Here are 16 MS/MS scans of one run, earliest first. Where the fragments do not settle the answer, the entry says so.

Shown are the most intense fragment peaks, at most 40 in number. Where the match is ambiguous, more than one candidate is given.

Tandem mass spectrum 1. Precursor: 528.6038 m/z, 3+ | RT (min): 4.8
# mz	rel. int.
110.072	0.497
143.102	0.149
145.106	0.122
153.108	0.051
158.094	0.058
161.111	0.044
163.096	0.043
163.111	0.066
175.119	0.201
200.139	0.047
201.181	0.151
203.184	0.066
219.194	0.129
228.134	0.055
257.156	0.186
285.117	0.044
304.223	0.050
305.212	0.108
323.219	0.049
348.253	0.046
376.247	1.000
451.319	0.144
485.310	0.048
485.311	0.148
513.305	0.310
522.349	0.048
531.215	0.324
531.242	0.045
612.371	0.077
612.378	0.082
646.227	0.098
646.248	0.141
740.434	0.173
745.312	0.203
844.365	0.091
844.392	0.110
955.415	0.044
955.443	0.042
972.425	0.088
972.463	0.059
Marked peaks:
175.119  y1
531.215  y5
646.248  y6
745.312  y7
844.392  y8
972.425  y9
376.247  b1
513.305  b2
257.156  b2++
612.378  b3
740.434  b4
158.094  y1-NH3
955.415  y9-NH3
348.253  a1
485.311  a2
200.139  internal VQ-CO
228.134  internal VQ
110.072  imm(H)
305.212  whole tag
Putative IDs:
#1 (itraq8)-AHVQVVDSN(-nh3)GDR: moderate, 70%

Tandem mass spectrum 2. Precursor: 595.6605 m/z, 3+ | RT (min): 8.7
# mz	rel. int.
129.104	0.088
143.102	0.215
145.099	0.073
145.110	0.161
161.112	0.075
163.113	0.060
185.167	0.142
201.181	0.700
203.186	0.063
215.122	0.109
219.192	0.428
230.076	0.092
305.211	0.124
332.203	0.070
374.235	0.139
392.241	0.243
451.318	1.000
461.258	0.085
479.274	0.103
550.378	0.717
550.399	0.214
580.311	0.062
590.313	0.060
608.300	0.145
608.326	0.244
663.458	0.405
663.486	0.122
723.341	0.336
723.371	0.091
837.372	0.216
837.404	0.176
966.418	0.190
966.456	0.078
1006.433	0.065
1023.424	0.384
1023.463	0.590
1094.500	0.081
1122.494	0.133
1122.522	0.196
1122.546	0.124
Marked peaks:
451.318  y1
550.378  y2
663.458  y3
392.241  b1
479.274  b2
608.326  b3
723.341  b4
837.404  b5
966.418  b6
1023.463  b7
1122.522  b8
461.258  b2-H2O
590.313  b3-H2O
1006.433  b7-NH3
580.311  a3
230.076  internal N(deam)N
305.211  whole tag
Putative IDs:
#1 (itraq8)-SSEN(deam)NEGVIVK(itraq8): strong, 95%
Mods: an iTRAQ 8-plex tag on the N-terminus, deamidation on N4 and an iTRAQ 8-plex tag on K11
Cleavages seen: 10 of 10
Residues the ladder does not order: none

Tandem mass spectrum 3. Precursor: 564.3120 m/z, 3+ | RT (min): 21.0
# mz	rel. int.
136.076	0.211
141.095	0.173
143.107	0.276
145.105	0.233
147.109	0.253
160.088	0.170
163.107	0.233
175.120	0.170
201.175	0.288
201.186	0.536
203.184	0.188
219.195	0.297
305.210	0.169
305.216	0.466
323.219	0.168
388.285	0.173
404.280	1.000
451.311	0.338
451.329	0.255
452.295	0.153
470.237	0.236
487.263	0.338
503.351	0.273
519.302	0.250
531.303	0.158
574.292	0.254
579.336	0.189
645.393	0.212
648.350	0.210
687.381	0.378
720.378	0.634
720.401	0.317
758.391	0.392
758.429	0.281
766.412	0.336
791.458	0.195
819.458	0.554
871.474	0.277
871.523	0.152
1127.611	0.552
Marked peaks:
175.120  y1
487.263  y4
574.292  y5
687.381  y6
758.429  y7
404.280  b1
519.302  b2
720.378  b4
819.458  b5
470.237  y4-NH3
791.458  a5
305.216  whole tag
Putative IDs:
#1 (itraq8)-VDSNVIALSPNTR isolated at M+1: very strong, 99%
Mods: an iTRAQ 8-plex tag on the N-terminus
Cleavages seen: 9 of 12
Species: Arachis hypogaea
Residues the ladder does not order: S3-N4, P10-T12

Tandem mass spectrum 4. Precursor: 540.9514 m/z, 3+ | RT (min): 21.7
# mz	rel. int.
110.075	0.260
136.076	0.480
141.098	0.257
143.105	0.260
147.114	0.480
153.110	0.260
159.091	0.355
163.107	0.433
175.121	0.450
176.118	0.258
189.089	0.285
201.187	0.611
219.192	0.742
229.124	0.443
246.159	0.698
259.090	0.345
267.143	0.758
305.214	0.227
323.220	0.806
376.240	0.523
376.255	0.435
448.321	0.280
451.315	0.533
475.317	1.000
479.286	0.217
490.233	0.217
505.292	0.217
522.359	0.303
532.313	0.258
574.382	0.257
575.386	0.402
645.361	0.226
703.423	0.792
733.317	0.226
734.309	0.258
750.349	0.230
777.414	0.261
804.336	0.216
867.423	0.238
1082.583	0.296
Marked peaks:
175.121  y1
246.159  y2
490.233  y4
733.317  y6
804.336  y7
376.255  b1
475.317  b2
574.382  b3
703.423  b4
305.214  whole tag
575.386  b3 M+1
Putative IDs:
#1 (itraq8)-AVVELANEEDAR isolated at M+1: strong, 95%
Mods: an iTRAQ 8-plex tag on the N-terminus
Cleavages seen: 9 of 11
Residues the ladder does not order: N7-E8, E9-D10

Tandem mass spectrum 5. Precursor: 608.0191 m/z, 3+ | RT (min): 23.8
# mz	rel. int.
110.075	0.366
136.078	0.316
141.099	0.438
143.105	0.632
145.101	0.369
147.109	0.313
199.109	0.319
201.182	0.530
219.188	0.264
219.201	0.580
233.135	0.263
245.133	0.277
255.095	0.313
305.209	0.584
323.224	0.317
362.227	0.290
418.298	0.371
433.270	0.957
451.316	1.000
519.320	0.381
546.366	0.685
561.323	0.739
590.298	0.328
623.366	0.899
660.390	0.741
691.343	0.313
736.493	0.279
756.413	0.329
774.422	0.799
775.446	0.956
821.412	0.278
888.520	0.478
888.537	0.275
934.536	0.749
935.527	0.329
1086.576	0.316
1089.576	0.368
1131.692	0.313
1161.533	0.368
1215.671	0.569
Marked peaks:
451.316  y1
623.366  y3
934.536  y6
362.227  b1
433.270  b2
546.366  b3
660.390  b4
888.520  b6
Putative IDs:
#1 (itraq8)-GAINN(deam)LPTLGDK(itraq8): moderate, 80%

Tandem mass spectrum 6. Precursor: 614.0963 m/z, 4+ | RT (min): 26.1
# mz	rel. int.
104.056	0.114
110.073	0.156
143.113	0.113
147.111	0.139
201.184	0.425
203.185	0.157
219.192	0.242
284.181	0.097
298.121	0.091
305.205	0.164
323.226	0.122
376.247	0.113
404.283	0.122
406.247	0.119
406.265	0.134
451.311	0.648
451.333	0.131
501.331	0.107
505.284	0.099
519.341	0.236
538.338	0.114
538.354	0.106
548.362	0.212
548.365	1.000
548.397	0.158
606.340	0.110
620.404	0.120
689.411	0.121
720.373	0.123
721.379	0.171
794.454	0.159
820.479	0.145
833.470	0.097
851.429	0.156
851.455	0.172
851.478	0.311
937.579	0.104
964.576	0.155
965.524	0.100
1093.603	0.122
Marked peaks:
451.311  y1
548.365  y2
406.265  b1
519.341  b2
620.404  b3
794.454  b5
851.478  b6
964.576  b7
1093.603  b8
501.331  b2-H2O
689.411  b4-H2O
833.470  b6-H2O
Putative IDs:
#1 (itraq8)-TITSSGIQ(deam)LTEGQGNLPK(itraq8): weak, 50%
#2 (itraq8)-TITSSGIQLTEGQGNLPK(itraq8) isolated at M+1: very weak, 30%
#3 (itraq8)-TITSSGIQLTEGQGN(deam)LPK(itraq8): very weak, 10%
The 1 Da shift has two readings: isotope or deamidation.
Species: Arachis hypogaea

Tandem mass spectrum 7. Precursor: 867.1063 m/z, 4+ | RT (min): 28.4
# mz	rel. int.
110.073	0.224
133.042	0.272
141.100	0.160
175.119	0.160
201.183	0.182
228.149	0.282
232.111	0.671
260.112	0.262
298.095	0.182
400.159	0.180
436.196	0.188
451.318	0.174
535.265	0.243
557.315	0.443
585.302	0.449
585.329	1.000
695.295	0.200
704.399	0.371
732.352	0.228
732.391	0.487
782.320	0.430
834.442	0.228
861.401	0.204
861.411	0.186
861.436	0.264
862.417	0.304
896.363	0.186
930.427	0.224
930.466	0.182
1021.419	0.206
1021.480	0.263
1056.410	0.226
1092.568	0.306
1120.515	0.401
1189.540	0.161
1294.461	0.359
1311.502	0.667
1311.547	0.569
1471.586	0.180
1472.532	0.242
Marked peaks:
175.119  y1
436.196  y3
535.265  y4
695.295  y5
782.320  y6
896.363  y7
1056.410  y8
1311.502  y11
228.149  b2
732.391  b6
861.436  b7
1120.515  b9
1294.461  y21-NH3++
400.159  internal FDH
110.073  imm(H)
133.042  imm(C(cam))
Putative IDs:
#1 RAPPYFEC(cam)VC(cam)VDTFDHC(cam)PASC(cam)NSC(cam)VC(cam)TR: strong, 90%
Mods: carbamidomethylation on C8, carbamidomethylation on C10, carbamidomethylation on C17, carbamidomethylation on C21, carbamidomethylation on C24 and carbamidomethylation on C26
Cleavages seen: 12 of 27
Residues the ladder does not order: R1-A2, P3-F6, C8-V9, C10-C17, P18-S20, C26-T27

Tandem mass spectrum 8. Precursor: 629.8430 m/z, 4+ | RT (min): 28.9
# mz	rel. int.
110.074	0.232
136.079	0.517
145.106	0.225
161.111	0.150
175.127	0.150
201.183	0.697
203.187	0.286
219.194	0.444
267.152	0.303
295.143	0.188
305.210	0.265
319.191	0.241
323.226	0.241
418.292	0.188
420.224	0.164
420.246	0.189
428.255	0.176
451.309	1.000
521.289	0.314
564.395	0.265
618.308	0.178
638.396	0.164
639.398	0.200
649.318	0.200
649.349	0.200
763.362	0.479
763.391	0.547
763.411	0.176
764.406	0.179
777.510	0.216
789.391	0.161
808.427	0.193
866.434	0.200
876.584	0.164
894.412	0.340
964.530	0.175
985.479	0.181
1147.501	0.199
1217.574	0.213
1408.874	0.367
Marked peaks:
451.309  y1
564.395  y2
777.510  y4
876.584  y5
1408.874  y10
420.246  b1
521.289  b2
649.349  b4
763.391  b5
894.412  b6
866.434  a6
110.074  imm(H)
Putative IDs:
#1 (itraq8)-DTAGNMVDPVAQHVVNLK(itraq8): moderate, 75%

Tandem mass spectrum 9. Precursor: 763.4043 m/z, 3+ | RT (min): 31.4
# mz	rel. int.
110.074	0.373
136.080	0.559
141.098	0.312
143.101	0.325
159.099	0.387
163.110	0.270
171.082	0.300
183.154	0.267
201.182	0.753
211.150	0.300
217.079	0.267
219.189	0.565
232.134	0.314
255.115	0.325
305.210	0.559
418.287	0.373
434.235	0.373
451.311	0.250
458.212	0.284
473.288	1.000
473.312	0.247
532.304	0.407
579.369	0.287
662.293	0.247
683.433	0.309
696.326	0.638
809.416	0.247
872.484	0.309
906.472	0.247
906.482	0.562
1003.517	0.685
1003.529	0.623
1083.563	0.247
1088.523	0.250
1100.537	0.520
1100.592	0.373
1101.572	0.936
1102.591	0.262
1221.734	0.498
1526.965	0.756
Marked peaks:
434.235  y4
696.326  y6
809.416  y7
906.472  y8
1003.517  y9
1100.592  y10
683.433  b4
1083.563  y10-NH3
305.210  whole tag
Putative IDs:
#1 (itraq8)-PAPLTSTSEPPPLFDGTTR: strong, 90%
Mods: an iTRAQ 8-plex tag on the N-terminus
Cleavages seen: 7 of 18
Residues the ladder does not order: P1-L4, T5-E9, F14-D15, G16-R19

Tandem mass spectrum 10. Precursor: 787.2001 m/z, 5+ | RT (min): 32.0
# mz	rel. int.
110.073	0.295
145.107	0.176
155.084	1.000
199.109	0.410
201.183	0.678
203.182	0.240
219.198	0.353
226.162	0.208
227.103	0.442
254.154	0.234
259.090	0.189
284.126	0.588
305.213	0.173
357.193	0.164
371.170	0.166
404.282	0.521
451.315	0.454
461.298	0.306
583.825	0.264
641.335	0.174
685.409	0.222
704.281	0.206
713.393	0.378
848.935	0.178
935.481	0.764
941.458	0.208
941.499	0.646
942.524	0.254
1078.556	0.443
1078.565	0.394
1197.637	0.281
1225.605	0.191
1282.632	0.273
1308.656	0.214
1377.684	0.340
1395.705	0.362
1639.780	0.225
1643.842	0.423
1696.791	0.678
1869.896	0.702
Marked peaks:
451.315  y1
226.162  y1++
685.409  y3
583.825  y7++
641.335  y8++
1643.842  y11
1869.896  y13
935.481  y13++
404.282  b1
461.298  b2
713.393  b4
357.193  b4++
941.499  b6
1078.556  b7
1225.605  b8
1639.780  b12
1696.791  b13
1308.656  b9-H2O
1395.705  b10-H2O
704.281  internal PETNFN(deam)
110.073  imm(H)
305.213  whole tag
Putative IDs:
#1 (itraq8)-VGHDIDHFTSPEGIPGVPETNFN(deam)NRPNSFK(itraq8): very weak, 35%
#2 (itraq8)-VGHDIDHFTSPEGIPGVPETNFNN(deam)RPNSFK(itraq8): very weak, 15%
#3 (itraq8)-VGHDIDHFTSPEGIPGVPETNFNNRPN(deam)SFK(itraq8): very weak, 15%
#4 (itraq8)-VGHDIDHFTSPEGIPGVPETN(deam)FNNRPNSFK(itraq8): very weak, 10%
Too few site-determining ions to place the modification firmly.

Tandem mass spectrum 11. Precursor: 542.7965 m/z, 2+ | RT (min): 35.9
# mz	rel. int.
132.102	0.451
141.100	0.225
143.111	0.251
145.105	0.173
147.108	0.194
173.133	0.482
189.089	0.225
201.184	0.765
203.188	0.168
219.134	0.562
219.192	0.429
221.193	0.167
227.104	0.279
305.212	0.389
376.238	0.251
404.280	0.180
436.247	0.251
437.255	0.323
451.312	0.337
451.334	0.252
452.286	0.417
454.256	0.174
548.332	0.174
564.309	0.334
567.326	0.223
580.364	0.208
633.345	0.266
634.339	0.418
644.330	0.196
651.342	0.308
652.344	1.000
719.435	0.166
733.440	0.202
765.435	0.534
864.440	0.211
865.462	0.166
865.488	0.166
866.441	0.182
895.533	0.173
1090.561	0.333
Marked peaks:
132.102  y1
219.134  y2
436.247  b1
564.309  b2
651.342  b3
865.488  b5
633.345  b3-H2O
305.212  whole tag
652.344  b3 M+1
Putative IDs:
#1 (itraq8)-MQSLTSL isolated at M+1: very strong, 98%
Mods: an iTRAQ 8-plex tag on the N-terminus
Cleavages seen: 5 of 6
Residues the ladder does not order: L4-T5

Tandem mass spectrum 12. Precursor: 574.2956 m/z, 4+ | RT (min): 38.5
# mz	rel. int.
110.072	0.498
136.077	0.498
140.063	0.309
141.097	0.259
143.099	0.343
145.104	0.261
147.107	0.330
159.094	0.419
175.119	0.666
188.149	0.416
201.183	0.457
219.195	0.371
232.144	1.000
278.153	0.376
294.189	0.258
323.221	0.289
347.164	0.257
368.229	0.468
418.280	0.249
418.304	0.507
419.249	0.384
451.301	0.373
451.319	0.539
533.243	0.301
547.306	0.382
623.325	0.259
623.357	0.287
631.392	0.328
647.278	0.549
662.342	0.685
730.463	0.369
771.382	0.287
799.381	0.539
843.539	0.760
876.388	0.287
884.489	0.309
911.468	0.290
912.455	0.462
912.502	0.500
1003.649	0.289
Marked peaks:
175.119  y1
232.144  y2
347.164  y3
533.243  y4
647.278  y5
419.249  b1
547.306  b2
662.342  b3
799.381  b4
912.502  b5
110.072  imm(H)
159.094  imm(W)
Putative IDs:
#1 (itraq8)-NQN(deam)HLPPTLVDLNWN(deam)GR: strong, 95%
Mods: an iTRAQ 8-plex tag on the N-terminus, deamidation on N3 and deamidation on N15
Cleavages seen: 10 of 16
Residues the ladder does not order: P6-L12

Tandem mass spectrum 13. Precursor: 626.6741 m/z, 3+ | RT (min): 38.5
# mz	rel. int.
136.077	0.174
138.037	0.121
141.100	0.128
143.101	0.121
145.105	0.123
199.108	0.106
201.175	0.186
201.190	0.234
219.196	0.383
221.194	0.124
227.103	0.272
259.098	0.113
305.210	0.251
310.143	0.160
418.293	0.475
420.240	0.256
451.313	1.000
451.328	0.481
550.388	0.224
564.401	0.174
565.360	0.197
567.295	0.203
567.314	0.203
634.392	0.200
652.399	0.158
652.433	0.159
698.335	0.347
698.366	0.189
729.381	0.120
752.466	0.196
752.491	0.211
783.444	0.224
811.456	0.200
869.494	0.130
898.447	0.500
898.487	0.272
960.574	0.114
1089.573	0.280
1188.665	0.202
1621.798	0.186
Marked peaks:
451.313  y1
564.401  y2
752.491  y4
418.293  b1
565.360  b2
652.399  b3
783.444  b4
960.574  y6-H2O
634.392  b3-H2O
305.210  whole tag
Putative IDs:
#1 (itraq8)-LFSMDPETSIK(itraq8) isolated at M+2: very strong, 99%
Mods: an iTRAQ 8-plex tag on the N-terminus and an iTRAQ 8-plex tag on K11
Cleavages seen: 7 of 10
Residues the ladder does not order: D5-E7, T8-S9

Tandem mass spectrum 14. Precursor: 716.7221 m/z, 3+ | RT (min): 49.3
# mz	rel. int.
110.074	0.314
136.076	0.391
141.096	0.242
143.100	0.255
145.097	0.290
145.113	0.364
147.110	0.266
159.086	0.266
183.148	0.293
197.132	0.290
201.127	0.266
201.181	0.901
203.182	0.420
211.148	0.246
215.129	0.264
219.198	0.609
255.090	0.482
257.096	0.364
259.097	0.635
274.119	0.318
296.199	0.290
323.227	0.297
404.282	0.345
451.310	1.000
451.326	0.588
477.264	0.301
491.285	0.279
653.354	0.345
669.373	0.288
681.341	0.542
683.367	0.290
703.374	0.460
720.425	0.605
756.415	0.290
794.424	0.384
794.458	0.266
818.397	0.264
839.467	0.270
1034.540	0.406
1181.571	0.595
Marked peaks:
451.326  y1
477.264  b2
681.341  b4
794.424  b5
794.458  y4-NH3
669.373  y9-NH3++
653.354  a4
Putative IDs:
#1 (itraq8)-GN(deam)GFLLLDSDFNVK(itraq8): weak, 40%

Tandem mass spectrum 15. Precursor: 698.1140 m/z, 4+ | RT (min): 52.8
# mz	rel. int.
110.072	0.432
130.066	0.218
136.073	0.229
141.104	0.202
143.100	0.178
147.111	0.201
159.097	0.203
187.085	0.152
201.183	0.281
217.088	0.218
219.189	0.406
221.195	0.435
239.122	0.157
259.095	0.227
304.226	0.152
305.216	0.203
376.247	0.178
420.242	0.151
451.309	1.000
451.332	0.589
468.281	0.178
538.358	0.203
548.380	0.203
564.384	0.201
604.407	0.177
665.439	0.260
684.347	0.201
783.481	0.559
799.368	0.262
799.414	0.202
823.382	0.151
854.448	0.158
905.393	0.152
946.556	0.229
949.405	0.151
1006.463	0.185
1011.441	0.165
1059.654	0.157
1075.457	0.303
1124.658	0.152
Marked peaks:
451.309  y1
665.439  y3
468.281  b1
684.347  b3
799.368  b4
1075.457  b6
949.405  b14++
110.072  imm(H)
136.073  imm(Y)
Putative IDs:
#1 (itraq8)-YTDDM(ox)ELDDAVHTAILTLK(itraq8) isolated at M+1: moderate, 65%

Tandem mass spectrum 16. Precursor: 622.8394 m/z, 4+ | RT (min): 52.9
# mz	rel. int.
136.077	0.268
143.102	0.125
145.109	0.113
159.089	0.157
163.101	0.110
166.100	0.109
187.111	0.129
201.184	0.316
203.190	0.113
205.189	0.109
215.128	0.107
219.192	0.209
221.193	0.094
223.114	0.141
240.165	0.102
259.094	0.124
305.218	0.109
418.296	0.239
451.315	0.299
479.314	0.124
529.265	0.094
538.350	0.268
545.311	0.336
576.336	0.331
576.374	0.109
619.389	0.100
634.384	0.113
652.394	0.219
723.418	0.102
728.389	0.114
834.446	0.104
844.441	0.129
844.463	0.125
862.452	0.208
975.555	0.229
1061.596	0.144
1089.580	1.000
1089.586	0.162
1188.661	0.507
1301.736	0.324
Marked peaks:
451.315  y1
538.350  y2
652.394  y3
723.418  y4
576.336  b2
862.452  b5
975.555  b6
1089.586  b7
545.311  b7++
1188.661  b8
1301.736  b9
634.384  y3-H2O
844.463  b5-H2O
1061.596  a7
136.077  imm(Y)
Putative IDs:
#1 (itraq8)-RN(deam)GQTLNVLVSYDANSK(itraq8): strong, 90%
#2 (itraq8)-R(cit)NGQTLNVLVSYDANSK(itraq8): very weak, 10%
Too few site-determining ions to place the modification firmly.
Mods: an iTRAQ 8-plex tag on the N-terminus, deamidation on N2 and an iTRAQ 8-plex tag on K17
Cleavages seen: 10 of 16
Residues the ladder does not order: R1-N2, G3-T5, V10-D13

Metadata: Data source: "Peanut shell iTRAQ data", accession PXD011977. The sample was obtained from Arachis hypogaea. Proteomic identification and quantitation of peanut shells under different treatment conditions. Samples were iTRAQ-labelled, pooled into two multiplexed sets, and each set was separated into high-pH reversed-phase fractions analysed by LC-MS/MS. Recorded for this sample: run type: fraction series; material: shell; extract: high-pH reversed-phase peptide fraction; itraq channels: mixed treatment conditions. Proteolysis was carried out with trypsin. Measured on TripleTOF 5600.